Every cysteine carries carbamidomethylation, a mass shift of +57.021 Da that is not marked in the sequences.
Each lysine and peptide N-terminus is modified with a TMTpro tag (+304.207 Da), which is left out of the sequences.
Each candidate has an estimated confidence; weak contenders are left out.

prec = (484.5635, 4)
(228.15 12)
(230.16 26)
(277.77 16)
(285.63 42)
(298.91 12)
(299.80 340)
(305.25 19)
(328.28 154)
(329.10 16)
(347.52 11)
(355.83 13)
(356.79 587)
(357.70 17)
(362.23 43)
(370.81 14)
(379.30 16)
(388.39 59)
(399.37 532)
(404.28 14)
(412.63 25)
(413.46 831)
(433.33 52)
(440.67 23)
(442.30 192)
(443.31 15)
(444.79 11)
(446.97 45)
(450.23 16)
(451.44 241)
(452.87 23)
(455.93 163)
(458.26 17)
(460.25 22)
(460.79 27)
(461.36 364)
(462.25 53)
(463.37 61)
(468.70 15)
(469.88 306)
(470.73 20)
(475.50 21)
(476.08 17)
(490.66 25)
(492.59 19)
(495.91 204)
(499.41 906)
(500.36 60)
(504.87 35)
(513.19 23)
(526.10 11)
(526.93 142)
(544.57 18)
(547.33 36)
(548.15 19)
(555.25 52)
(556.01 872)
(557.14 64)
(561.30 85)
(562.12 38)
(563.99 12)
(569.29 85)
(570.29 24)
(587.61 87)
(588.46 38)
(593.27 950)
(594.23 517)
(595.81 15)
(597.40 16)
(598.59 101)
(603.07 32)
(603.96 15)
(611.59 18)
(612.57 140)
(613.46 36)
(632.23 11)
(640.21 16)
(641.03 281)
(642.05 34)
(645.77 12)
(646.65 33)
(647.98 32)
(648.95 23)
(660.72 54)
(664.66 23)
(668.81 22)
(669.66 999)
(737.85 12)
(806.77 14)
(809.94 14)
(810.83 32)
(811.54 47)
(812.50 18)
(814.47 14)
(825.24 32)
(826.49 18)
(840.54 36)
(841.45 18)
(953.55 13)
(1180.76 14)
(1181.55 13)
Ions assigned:
| m/z | ion |
|---|---|
| 451.44 | y1 +K |
| 442.30 | y2++ +K |
| 499.41 | y3++ +N |
| 556.01 | y4++ +I |
| 612.57 | y5++ +L |
| 641.03 | y6++ +G |
| 669.66 | y7++ +G |
| 362.23 | b1 +G |
| 461.36 | b2 +V |
| 598.59 | b3 +H |
| 299.80 | b3++ |
| 328.28 | b4++ +G |
| 356.79 | b5++ +G |
| 413.46 | b6++ +L |
| 469.88 | b7++ +I |
| 526.93 | b8++ +N |
| 495.91 | b9+++ +K |
| 462.25 | b2 13C |
Top hit: GVHGGLINKK
Conf.: high, 99%
Next best: none
Modifications: only the fixed ones | Chemical formula: C69[13C]21H154N18[15N]6O21 | Cleavages seen: 9 of 9 | Precursor neutral mass: 1934.225 Da | Termini: one end was not made by the enzyme | Residues whose order the peaks leave open: none

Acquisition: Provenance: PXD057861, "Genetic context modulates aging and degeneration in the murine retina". The sample was sourced from Mus musculus. The sample: material: retina; mixed conditions: nine mouse strains at 4, 12 and 18 months, both sexes, plus pooled carrier channel. Digestion: trypsin. MS2 spectra: CID, acquired on Orbitrap Eclipse. MS2 resolution: low (0.5 m/z tolerance).